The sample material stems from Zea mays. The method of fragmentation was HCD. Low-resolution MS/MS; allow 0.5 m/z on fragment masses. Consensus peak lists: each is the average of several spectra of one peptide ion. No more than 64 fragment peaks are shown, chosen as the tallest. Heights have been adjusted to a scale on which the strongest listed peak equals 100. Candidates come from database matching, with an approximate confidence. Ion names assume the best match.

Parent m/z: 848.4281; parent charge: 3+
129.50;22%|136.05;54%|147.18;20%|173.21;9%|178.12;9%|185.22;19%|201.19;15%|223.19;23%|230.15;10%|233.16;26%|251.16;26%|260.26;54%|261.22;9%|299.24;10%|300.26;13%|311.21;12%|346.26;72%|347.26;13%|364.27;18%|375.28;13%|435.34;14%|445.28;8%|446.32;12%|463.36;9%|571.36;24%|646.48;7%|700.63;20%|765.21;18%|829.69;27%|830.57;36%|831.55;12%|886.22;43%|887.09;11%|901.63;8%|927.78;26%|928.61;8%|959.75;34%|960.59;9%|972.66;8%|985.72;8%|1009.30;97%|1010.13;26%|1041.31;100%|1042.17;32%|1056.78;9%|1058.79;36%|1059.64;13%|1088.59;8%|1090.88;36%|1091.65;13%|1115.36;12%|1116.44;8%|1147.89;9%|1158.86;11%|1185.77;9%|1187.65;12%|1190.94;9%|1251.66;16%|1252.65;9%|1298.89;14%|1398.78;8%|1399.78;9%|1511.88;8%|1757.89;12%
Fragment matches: imm Y = 136.05, y1 = 147.18, a2 = 223.19, b2-H2O = 233.16, b2 = 251.16, y2 = 260.26, b3-H2O = 346.26, b3 = 364.27, y3 = 375.28, a4 = 435.34, b4-H2O = 445.28, y4 = 446.32, b4 = 463.36, y6 = 646.48, y14 2+ = 700.63, y15 2+ or y21 3+ = 765.21, y16 2+ = 829.69, y8 = 830.57, y8 isotope = 831.55, y17 2+ = 886.22, y9 = 901.63, y18 2+ = 959.75, y10 = 972.66, y19 2+ = 1041.31, y20 2+ = 1090.88, y22 2+ = 1190.94, y14 = 1399.78
Likeliest peptide: YSLVYM(+15.99)IEEGVRDAAPSSLADIK 99%
PTMs: oxidation on M6
Calculated monoisotopic mass: 2542.2625 Da